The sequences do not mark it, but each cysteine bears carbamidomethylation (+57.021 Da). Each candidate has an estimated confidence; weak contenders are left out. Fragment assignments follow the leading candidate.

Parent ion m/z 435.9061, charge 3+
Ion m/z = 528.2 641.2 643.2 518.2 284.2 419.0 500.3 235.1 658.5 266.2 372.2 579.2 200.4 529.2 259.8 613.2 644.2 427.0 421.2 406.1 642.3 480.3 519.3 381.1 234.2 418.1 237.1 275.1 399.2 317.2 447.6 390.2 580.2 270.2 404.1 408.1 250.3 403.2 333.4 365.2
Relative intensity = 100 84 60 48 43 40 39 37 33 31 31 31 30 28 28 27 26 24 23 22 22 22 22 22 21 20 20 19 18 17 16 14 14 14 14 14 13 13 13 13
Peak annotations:
270.2 b2+
284.2 y2+
333.4 y5++
399.2 b3+
404.1 y3-NH3+
421.2 y3+
518.2 y4+
519.3 y4+ 13C
528.2 b4+
529.2 b4+ 13C
641.2 b5+
642.3 b5+ 13C
Top candidate: RLEELFPHHK - firm
Elemental formula: C60H92N18O15; Monoisotopic mass: 1304.6990 Da; Error: -1.9 ppm; Backbone bonds with an ion: 7 of 9; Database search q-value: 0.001; Organism: Bacillus subtilis; Observed mass: 1304.696 Da; Residues whose order the peaks leave open: R1-L2, H9-K10

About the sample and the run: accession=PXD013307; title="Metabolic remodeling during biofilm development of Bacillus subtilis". The sample originates from Bacillus subtilis subsp. subtilis NCIB 3610 = ATCC 6051 = DSM 10. Experimental condition: strain: NCIB 3610; material: pellicle biofilm cells; time: 32 h. For digestion, trypsin was used. Spectra were acquired by HCD fragmentation. Low-resolution MS/MS; allow 0.5 m/z on fragment masses.